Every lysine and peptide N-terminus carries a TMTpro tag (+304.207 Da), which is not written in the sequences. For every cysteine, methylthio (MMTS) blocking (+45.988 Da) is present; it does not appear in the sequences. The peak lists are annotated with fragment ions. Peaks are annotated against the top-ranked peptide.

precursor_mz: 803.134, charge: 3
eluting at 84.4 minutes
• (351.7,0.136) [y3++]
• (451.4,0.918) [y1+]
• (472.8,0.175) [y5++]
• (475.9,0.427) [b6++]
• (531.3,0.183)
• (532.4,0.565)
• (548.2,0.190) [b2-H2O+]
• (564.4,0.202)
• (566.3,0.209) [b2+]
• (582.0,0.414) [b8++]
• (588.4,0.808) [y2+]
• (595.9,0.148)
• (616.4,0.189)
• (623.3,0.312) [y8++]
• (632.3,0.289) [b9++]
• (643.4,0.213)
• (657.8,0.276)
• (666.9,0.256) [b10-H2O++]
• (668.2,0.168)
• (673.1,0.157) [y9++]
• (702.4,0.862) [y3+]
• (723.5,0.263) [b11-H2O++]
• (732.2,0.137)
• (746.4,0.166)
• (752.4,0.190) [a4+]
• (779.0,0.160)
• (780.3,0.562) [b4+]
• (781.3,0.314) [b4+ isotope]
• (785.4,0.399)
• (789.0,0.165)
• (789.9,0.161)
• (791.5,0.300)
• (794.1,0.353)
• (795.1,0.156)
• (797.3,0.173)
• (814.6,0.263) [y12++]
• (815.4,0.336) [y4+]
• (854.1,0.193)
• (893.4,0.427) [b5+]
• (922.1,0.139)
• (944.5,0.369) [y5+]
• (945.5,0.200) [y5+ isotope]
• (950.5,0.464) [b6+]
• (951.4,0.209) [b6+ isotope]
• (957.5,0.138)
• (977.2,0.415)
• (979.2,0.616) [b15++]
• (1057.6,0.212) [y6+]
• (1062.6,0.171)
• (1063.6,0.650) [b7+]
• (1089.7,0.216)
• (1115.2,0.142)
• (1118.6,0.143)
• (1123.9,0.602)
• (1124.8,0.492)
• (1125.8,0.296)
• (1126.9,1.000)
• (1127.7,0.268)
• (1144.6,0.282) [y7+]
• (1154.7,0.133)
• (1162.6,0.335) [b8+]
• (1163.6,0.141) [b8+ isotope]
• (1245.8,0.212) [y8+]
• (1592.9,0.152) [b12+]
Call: NFVDIGIVTSIEINHK
Reliability: 99%
PTMs: only the fixed ones
Calculated monoisotopic mass: 2406.3768 Da
Explained intensity: 57%
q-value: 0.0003
Protein match: Eukaryotic translation initiation factor 5B (EIF5B, O60841)
Residues: 1131-1146
Species: Homo sapiens
Precursor neutral mass: 2406.380 Da
Residues the ladder does not order: N1-F2, V3-D4

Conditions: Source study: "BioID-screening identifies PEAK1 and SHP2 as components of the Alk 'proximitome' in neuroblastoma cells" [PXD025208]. Taxonomy: Homo sapiens. Experimental condition: strain: neuroblastoma cell line expressing inducible ALK-BirA*; material: cells; extract: streptavidin pull-down of biotinylated proteins. The digesting enzyme was trypsin. Instrument: Orbitrap Fusion Lumos; fragmentation: CID. Fragment m/z values are accurate only to about 0.5.